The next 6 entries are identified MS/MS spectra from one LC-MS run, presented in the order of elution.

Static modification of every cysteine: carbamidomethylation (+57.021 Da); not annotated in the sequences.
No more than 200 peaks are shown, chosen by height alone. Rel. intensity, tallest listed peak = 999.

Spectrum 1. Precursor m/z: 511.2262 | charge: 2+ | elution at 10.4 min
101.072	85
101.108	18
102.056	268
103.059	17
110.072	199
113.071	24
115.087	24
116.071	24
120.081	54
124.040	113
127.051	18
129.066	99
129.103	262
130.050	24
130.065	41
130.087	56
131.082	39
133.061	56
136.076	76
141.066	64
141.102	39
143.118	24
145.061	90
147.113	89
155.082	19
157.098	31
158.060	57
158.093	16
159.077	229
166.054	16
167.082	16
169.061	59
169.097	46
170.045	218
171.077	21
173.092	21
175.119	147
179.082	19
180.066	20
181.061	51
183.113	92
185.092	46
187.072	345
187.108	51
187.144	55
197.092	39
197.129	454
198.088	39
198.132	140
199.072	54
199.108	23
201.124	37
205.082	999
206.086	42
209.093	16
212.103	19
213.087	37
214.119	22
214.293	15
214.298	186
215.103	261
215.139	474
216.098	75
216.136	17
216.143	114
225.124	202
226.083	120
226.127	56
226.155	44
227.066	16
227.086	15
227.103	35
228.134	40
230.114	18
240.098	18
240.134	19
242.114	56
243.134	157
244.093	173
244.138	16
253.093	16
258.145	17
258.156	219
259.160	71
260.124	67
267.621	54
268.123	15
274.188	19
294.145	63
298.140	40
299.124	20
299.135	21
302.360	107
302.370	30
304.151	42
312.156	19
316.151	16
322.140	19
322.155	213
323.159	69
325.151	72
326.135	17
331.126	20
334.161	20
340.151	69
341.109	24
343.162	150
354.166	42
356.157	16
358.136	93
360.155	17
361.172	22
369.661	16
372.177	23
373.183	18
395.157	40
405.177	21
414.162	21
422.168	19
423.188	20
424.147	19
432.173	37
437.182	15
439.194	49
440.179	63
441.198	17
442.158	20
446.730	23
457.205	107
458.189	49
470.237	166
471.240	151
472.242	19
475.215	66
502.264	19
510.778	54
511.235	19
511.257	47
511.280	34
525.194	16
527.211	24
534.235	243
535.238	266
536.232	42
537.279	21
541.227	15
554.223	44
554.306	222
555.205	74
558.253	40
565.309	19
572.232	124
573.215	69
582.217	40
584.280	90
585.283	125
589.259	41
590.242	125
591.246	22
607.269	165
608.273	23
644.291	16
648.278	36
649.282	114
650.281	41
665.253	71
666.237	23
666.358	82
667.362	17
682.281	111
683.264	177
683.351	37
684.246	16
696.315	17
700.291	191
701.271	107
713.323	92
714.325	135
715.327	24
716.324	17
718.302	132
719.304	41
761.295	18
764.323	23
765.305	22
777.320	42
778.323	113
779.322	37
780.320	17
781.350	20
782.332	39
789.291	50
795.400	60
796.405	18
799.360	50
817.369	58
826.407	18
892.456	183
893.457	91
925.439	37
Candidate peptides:
1. TGTTNDQVDA, 99%
Monoisotopic mass: 1020.4360 Da | Intensity explained: 24% | Backbone bonds with an ion: 7 of 9
Peak labels: 205.082 = y2, 304.151 = y3, 159.077 = b2, 260.124 = b3, 361.172 = b4, 475.215 = b5, 590.242 = b6, 718.302 = b7, 817.369 = b8, 187.072 = y2-H2O, 141.066 = b2-H2O, 242.114 = b3-H2O, 343.162 = b4-H2O, 457.205 = b5-H2O, 458.189 = b5-NH3, 572.232 = b6-H2O, 573.215 = b6-NH3, 700.291 = b7-H2O, 701.271 = b7-NH3, 799.360 = b8-H2O, 131.082 = a2, 331.126 = internal TND, 358.136 = internal NDQ, 432.173 = internal TTND, 101.072 = imm. Q, 206.086 = y2 13C, 591.246 = b6 13C, 719.304 = b7 13C

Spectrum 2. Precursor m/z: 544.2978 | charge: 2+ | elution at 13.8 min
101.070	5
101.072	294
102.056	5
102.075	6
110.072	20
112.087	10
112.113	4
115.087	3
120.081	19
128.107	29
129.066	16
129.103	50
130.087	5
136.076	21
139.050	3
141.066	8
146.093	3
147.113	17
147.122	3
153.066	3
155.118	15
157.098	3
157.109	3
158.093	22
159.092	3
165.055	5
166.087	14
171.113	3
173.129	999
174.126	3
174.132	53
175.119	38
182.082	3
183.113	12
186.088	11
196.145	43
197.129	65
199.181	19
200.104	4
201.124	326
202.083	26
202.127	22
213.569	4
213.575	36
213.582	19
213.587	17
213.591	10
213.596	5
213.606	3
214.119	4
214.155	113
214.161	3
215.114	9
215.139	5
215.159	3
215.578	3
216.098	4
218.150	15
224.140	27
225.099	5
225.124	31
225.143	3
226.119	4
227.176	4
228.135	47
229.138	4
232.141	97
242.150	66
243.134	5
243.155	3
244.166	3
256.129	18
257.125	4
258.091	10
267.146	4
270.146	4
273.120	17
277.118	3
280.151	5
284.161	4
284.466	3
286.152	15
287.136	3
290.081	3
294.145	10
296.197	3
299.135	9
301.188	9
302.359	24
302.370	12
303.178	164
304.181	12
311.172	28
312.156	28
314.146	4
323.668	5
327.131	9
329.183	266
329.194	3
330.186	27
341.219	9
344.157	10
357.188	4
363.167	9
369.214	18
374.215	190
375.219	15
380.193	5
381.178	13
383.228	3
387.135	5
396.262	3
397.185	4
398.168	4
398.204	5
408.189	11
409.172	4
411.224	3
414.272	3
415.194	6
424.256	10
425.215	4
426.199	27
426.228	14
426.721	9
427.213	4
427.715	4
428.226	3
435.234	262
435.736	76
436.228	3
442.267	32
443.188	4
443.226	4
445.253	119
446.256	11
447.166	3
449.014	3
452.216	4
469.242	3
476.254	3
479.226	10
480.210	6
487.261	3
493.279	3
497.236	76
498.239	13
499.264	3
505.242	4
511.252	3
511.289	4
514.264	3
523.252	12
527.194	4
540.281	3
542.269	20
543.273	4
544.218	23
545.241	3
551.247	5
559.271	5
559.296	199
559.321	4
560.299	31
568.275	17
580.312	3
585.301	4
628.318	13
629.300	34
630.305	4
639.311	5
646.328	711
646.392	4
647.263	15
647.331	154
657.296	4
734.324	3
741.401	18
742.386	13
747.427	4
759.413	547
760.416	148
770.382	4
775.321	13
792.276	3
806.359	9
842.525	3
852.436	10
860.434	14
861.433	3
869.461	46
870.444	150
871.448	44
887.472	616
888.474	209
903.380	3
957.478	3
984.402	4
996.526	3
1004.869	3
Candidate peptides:
1. TVQLSNAAAGR, 99%
Monoisotopic mass: 1086.5782 Da | Intensity explained: 84% | Backbone bonds with an ion: 9 of 10
Peak labels: 175.119 = y1, 232.141 = y2, 303.178 = y3, 374.215 = y4, 445.253 = y5, 559.296 = y6, 280.151 = y6^2, 646.328 = y7, 323.668 = y7^2, 759.413 = y8, 887.472 = y9, 201.124 = b2, 329.183 = b3, 442.267 = b4, 157.109 = y1-H2O, 158.093 = y1-NH3, 215.114 = y2-NH3, 286.152 = y3-NH3, 357.188 = y4-NH3, 428.226 = y5-NH3, 542.269 = y6-NH3, 628.318 = y7-H2O, 629.300 = y7-NH3, 741.401 = y8-H2O, 742.386 = y8-NH3, 869.461 = y9-H2O, 870.444 = y9-NH3, 435.234 = y9-H2O^2, 183.113 = b2-H2O, 311.172 = b3-H2O, 312.156 = b3-NH3, 424.256 = b4-H2O, 511.289 = b5-H2O, 173.129 = a2, 301.188 = a3, 414.272 = a4, 129.066 = internal AG, 186.088 = internal NA, 200.104 = internal AAG, 202.083 = internal SN, 214.119 = internal AAA, 214.155 = internal QL-CO, 228.135 = internal VQ, 242.150 = internal QL, 257.125 = internal NAA, 273.120 = internal SNA, 341.219 = internal VQL, 344.157 = internal SNAA, 443.226 = internal QLSN, 101.072 = imm. Q, 112.087 = imm. R-NH3, 102.075 = imm. Q 13C, 174.132 = a2 13C, 202.127 = b2 13C, 229.138 = internal VQ 13C, 243.155 = internal QL 13C, 304.181 = y3 13C, 330.186 = b3 13C, 375.219 = y4 13C, 435.736 = y9-H2O^2 13C, 446.256 = y5 13C, 543.273 = y6-NH3 13C, 560.299 = y6 13C, 630.305 = y7-NH3 13C, 647.331 = y7 13C, 760.416 = y8 13C, 871.448 = y9-NH3 13C, 888.474 = y9 13C

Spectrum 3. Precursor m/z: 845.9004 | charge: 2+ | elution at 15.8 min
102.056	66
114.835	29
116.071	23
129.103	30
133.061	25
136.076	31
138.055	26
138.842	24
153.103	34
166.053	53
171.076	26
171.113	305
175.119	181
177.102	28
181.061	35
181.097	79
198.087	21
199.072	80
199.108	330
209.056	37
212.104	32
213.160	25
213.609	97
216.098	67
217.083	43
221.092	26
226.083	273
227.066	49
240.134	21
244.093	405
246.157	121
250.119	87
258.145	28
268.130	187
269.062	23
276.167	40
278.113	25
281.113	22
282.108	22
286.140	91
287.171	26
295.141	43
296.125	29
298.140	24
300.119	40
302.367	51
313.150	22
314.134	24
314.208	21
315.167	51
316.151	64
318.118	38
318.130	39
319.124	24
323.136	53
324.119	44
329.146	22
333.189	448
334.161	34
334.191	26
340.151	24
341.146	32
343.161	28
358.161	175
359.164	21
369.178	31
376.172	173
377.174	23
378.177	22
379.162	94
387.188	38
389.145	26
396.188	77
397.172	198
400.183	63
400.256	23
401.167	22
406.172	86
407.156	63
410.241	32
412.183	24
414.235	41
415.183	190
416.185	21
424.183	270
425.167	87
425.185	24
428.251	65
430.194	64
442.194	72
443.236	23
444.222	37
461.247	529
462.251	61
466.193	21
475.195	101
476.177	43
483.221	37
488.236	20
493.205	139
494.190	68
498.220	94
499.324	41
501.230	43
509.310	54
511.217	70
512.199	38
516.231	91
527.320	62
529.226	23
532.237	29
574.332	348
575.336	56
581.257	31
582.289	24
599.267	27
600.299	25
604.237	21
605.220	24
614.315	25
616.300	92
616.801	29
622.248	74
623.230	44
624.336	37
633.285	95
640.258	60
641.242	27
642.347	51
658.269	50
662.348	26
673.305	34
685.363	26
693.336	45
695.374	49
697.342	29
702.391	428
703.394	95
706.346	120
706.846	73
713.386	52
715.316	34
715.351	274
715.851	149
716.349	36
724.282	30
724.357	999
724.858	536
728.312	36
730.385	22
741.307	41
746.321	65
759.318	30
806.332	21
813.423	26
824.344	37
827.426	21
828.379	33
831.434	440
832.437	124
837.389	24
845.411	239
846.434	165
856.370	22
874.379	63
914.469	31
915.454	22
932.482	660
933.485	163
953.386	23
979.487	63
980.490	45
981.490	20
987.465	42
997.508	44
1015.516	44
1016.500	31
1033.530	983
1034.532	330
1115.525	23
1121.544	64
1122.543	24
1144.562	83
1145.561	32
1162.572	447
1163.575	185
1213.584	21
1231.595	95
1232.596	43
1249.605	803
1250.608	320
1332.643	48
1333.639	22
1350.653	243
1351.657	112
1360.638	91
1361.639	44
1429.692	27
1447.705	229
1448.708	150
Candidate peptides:
1. ENPTSETTEQIQSAR, 99%
Monoisotopic mass: 1689.7806 Da | Intensity explained: 71% | Backbone bonds with an ion: 13 of 14
Peak labels: 175.119 = y1, 246.157 = y2, 333.189 = y3, 461.247 = y4, 574.332 = y5, 702.391 = y6, 831.434 = y7, 932.482 = y8, 1033.530 = y9, 1162.572 = y10, 1249.605 = y11, 1350.653 = y12, 1447.705 = y13, 724.357 = y13^2, 244.093 = b2, 341.146 = b3, 442.194 = b4, 529.226 = b5, 658.269 = b6, 759.318 = b7, 443.236 = y4-H2O, 444.222 = y4-NH3, 685.363 = y6-NH3, 813.423 = y7-H2O, 914.469 = y8-H2O, 915.454 = y8-NH3, 1015.516 = y9-H2O, 1016.500 = y9-NH3, 1144.562 = y10-H2O, 1231.595 = y11-H2O, 616.300 = y11-H2O^2, 1332.643 = y12-H2O, 1429.692 = y13-H2O, 715.351 = y13-H2O^2, 226.083 = b2-H2O, 227.066 = b2-NH3, 323.136 = b3-H2O, 324.119 = b3-NH3, 424.183 = b4-H2O, 425.167 = b4-NH3, 511.217 = b5-H2O, 512.199 = b5-NH3, 640.258 = b6-H2O, 641.242 = b6-NH3, 741.307 = b7-H2O, 102.056 = a1, 216.098 = a2, 313.150 = a3, 501.230 = a5, 837.389 = precursor-NH3^2, 171.113 = internal PT-CO, 181.097 = internal PT-H2O, 199.072 = internal SE-H2O, 199.108 = internal PT, 212.104 = internal NP, 217.083 = internal SE, 268.130 = internal PTS-H2O, 286.140 = internal PTS, 300.119 = internal TSE-H2O, 318.130 = internal TSE, 400.183 = internal NPTS, 415.183 = internal PTSE, 516.231 = internal PTSET, 334.191 = y3 13C, 416.185 = internal PTSE 13C, 425.185 = b4-H2O 13C, 462.251 = y4 13C, 575.336 = y5 13C, 616.801 = y11-H2O^2 13C, 703.394 = y6 13C, 715.851 = y13-H2O^2 13C, 716.349 = y13-H2O^2 13C2, 724.858 = y13^2 13C, 832.437 = y7 13C, 933.485 = y8 13C, 1034.532 = y9 13C, 1145.561 = y10-H2O 13C, 1163.575 = y10 13C, 1232.596 = y11-H2O 13C, 1250.608 = y11 13C, 1333.639 = y12-H2O 13C, 1351.657 = y12 13C, 1448.708 = y13 13C

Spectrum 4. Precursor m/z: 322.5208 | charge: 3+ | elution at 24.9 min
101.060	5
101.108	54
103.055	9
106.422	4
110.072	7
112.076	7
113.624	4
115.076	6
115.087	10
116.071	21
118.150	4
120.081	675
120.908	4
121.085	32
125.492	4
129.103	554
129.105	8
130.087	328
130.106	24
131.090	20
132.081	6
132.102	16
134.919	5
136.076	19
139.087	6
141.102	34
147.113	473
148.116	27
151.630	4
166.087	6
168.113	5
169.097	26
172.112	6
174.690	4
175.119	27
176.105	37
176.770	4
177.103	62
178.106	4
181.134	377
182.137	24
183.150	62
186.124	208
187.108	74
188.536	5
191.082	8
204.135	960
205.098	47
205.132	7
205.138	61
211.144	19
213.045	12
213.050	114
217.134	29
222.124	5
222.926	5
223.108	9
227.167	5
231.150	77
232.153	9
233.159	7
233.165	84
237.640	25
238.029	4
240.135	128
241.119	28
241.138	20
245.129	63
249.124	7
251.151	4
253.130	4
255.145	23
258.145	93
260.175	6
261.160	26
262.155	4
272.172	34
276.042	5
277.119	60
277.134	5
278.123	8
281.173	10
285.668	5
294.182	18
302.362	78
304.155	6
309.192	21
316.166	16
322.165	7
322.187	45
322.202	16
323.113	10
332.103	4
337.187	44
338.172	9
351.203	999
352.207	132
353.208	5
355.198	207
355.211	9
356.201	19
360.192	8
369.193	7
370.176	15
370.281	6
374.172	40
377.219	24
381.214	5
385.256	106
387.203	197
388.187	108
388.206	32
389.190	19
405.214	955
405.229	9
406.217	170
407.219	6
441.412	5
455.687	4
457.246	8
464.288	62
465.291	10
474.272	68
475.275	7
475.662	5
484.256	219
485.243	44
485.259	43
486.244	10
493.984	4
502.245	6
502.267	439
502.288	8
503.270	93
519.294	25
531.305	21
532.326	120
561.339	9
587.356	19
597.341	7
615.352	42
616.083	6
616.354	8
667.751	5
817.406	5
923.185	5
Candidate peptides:
1. KEFPIFGK, 99%
Monoisotopic mass: 964.5382 Da | Intensity explained: 81% | Backbone bonds with an ion: 6 of 7
Peak labels: 147.113 = y1, 204.135 = y2, 351.203 = y3, 176.105 = y3^2, 464.288 = y4, 561.339 = y5, 281.173 = y5^2, 258.145 = b2, 405.214 = b3, 502.267 = b4, 615.352 = b5, 129.103 = y1-H2O, 130.087 = y1-NH3, 186.124 = y2-H2O, 187.108 = y2-NH3, 240.135 = b2-H2O, 241.119 = b2-NH3, 387.203 = b3-H2O, 388.187 = b3-NH3, 484.256 = b4-H2O, 485.243 = b4-NH3, 597.341 = b5-H2O, 101.108 = a1, 377.219 = a3, 474.272 = a4, 587.356 = a5, 177.103 = internal FG-CO, 183.150 = internal PI-CO, 205.098 = internal FG, 211.144 = internal PI, 217.134 = internal FP-CO, 233.165 = internal IF-CO, 245.129 = internal FP, 249.124 = internal EF-CO, 261.160 = internal IF, 277.119 = internal EF, 374.172 = internal EFP, 120.081 = imm. F, 121.085 = imm. F 13C, 130.106 = y1-H2O 13C, 131.090 = y1-NH3 13C, 148.116 = y1 13C, 178.106 = internal FG-CO 13C, 205.138 = y2 13C, 241.138 = b2-H2O 13C, 278.123 = internal EF 13C, 352.207 = y3 13C, 353.208 = y3 13C2, 388.206 = b3-H2O 13C, 389.190 = b3-NH3 13C, 406.217 = b3 13C, 407.219 = b3 13C2, 465.291 = y4 13C, 475.275 = a4 13C, 485.259 = b4-H2O 13C, 486.244 = b4-NH3 13C, 503.270 = b4 13C, 616.354 = b5 13C

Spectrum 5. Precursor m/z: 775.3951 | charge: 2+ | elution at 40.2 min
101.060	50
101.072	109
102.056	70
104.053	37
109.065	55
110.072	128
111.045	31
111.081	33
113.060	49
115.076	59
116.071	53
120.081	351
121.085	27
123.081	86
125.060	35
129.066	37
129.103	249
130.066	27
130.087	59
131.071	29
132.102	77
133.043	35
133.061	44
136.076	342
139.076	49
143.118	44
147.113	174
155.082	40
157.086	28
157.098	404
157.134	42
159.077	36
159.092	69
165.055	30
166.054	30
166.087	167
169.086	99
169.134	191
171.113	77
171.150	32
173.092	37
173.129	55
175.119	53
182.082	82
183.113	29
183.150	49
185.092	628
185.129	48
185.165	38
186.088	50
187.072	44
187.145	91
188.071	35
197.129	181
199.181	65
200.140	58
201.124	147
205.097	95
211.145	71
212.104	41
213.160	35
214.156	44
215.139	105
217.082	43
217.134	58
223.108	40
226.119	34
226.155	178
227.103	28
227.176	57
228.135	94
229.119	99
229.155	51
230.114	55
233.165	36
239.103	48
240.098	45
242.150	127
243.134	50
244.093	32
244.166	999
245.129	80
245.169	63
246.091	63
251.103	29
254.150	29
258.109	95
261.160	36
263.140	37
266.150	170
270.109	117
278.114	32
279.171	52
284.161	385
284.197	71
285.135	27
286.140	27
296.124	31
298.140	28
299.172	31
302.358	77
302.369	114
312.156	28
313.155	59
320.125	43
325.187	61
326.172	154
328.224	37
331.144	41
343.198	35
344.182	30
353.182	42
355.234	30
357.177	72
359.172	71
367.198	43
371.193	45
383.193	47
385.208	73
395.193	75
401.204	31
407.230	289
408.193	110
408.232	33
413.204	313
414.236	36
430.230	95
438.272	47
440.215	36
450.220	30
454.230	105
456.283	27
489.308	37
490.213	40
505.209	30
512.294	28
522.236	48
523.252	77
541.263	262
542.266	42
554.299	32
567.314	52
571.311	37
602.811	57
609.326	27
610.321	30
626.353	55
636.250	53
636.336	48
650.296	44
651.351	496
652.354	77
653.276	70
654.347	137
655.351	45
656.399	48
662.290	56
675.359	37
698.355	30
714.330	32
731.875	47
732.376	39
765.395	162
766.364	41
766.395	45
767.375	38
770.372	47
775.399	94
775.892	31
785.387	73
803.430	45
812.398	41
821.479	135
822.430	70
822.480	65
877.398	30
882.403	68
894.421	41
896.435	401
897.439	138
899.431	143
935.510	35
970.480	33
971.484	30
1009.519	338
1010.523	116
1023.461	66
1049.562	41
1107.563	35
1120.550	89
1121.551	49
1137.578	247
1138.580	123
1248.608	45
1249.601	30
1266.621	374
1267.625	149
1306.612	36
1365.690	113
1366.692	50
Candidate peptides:
1. SPVEQIMNPFYPK, 99%
Monoisotopic mass: 1548.7647 Da | Intensity explained: 65% | Backbone bonds with an ion: 12 of 12
Peak labels: 147.113 = y1, 244.166 = y2, 407.230 = y3, 554.299 = y4, 651.351 = y5, 765.395 = y6, 896.435 = y7, 1009.519 = y8, 1137.578 = y9, 1266.621 = y10, 1365.690 = y11, 731.875 = y12^2, 185.092 = b2, 284.161 = b3, 413.204 = b4, 541.263 = b5, 654.347 = b6, 785.387 = b7, 899.431 = b8, 1306.612 = b11, 129.103 = y1-H2O, 130.087 = y1-NH3, 226.155 = y2-H2O, 1120.550 = y9-NH3, 1248.608 = y10-H2O, 266.150 = b3-H2O, 395.193 = b4-H2O, 523.252 = b5-H2O, 636.336 = b6-H2O, 882.403 = b8-NH3, 157.098 = a2, 385.208 = a4, 626.353 = a6, 169.134 = internal PV-CO, 197.129 = internal PV, 201.124 = internal VE-CO, 212.104 = internal NP, 214.156 = internal QI-CO, 217.134 = internal PF-CO, 229.119 = internal VE, 230.114 = internal EQ-CO, 240.098 = internal EQ-H2O, 242.150 = internal QI, 245.129 = internal PF, 246.091 = internal MN, 258.109 = internal EQ, 326.172 = internal PVE, 353.182 = internal EQI-H2O, 357.177 = internal VEQ, 359.172 = internal NPF, 371.193 = internal EQI, 408.193 = internal PFY, 454.230 = internal PVEQ, 490.213 = internal MNPF, 522.236 = internal NPFY, 567.314 = internal PVEQI, 698.355 = internal PVEQIM, 101.072 = imm. Q, 102.056 = imm. E, 104.053 = imm. M, 120.081 = imm. F, 136.076 = imm. Y, 121.085 = imm. F 13C, 245.169 = y2 13C, 408.232 = y3 13C, 542.266 = b5 13C, 652.354 = y5 13C, 655.351 = b6 13C, 732.376 = y12^2 13C, 766.395 = y6 13C, 897.439 = y7 13C, 1010.523 = y8 13C, 1121.551 = y9-NH3 13C, 1138.580 = y9 13C, 1249.601 = y10-H2O 13C, 1267.625 = y10 13C, 1366.692 = y11 13C

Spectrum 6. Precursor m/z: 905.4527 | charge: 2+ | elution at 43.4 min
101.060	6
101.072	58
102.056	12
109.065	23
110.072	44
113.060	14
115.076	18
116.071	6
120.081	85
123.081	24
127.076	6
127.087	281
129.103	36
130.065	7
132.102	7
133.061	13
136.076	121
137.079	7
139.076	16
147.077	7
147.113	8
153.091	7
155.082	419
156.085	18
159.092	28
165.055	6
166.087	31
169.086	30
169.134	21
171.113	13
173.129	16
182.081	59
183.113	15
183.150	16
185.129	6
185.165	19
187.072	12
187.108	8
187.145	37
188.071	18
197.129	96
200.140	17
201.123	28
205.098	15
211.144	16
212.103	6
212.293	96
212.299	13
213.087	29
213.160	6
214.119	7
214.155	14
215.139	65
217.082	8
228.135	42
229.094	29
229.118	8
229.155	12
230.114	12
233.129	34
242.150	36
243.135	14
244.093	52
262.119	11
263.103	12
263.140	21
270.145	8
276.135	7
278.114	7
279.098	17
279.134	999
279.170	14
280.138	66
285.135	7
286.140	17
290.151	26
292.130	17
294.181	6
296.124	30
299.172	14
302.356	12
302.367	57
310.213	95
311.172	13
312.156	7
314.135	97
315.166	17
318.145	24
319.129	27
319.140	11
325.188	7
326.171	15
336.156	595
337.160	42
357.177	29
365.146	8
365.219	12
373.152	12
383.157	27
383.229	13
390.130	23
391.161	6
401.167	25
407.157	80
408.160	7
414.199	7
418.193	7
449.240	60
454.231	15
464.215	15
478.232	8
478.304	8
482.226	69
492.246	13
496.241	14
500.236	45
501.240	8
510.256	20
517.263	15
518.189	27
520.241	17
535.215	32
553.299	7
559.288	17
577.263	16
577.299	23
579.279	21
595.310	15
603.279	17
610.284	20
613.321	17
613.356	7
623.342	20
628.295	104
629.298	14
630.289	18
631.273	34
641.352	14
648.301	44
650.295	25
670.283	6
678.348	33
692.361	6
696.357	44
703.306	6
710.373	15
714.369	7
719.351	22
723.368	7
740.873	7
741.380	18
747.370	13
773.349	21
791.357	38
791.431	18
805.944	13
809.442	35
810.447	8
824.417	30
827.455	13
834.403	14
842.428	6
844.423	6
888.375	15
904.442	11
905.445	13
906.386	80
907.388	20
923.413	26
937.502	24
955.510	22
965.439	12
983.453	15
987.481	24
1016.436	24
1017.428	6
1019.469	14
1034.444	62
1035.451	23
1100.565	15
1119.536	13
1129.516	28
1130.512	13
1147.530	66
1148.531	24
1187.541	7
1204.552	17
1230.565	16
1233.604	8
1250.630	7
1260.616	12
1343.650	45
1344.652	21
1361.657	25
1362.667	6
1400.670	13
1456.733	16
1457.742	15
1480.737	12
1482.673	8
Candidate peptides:
1. LTIPDTSVQYDQIGPY, 90%
Monoisotopic mass: 1808.8832 Da | Intensity explained: 63% | Backbone bonds with an ion: 10 of 15
Peak labels: 182.081 = y1, 279.134 = y2, 336.156 = y3, 449.240 = y4, 577.299 = y5, 983.453 = y8, 1482.673 = y13, 215.139 = b2, 641.352 = b6, 827.455 = b8, 955.510 = b9, 1233.604 = b11, 1361.657 = b12, 318.145 = y3-H2O, 965.439 = y8-H2O, 197.129 = b2-H2O, 310.213 = b3-H2O, 623.342 = b6-H2O, 710.373 = b7-H2O, 809.442 = b8-H2O, 937.502 = b9-H2O, 1100.565 = b10-H2O, 1343.650 = b12-H2O, 1456.733 = b13-H2O, 187.145 = a2, 613.356 = a6, 905.445 = precursor^2, 127.087 = internal GP-CO, 155.082 = internal GP, 171.113 = internal IG, 183.150 = internal IP-CO, 187.108 = internal SV, 200.140 = internal VQ-CO, 211.144 = internal IP, 213.087 = internal PD, 214.155 = internal QI-CO, 217.082 = internal DT, 228.135 = internal VQ, 242.150 = internal QI, 244.093 = internal DQ, 279.098 = internal YD, 292.130 = internal QY, 296.124 = internal PDT-H2O, 299.172 = internal QIG, 314.135 = internal PDT, 315.166 = internal SVQ, 326.171 = internal IPD, 357.177 = internal DQI, 401.167 = internal PDTS, 407.157 = internal QYD, 414.199 = internal DQIG, 478.232 = internal SVQY, 500.236 = internal PDTSV, 520.241 = internal YDQI, 535.215 = internal QYDQ, 628.295 = internal PDTSVQ, 101.072 = imm. Q, 136.076 = imm. Y, 137.079 = imm. Y 13C, 156.085 = internal GP 13C, 280.138 = y2 13C, 337.160 = y3 13C, 408.160 = internal QYD 13C, 501.240 = internal PDTSV 13C, 629.298 = internal PDTSVQ 13C, 810.447 = b8-H2O 13C, 1344.652 = b12-H2O 13C, 1362.667 = b12 13C, 1457.742 = b13-H2O 13C

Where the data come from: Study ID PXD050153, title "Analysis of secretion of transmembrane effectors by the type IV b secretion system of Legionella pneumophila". The sample was taken from Legionella pneumophila. Protease: trypsin. MS/MS on Q Exactive, fragmentation by HCD.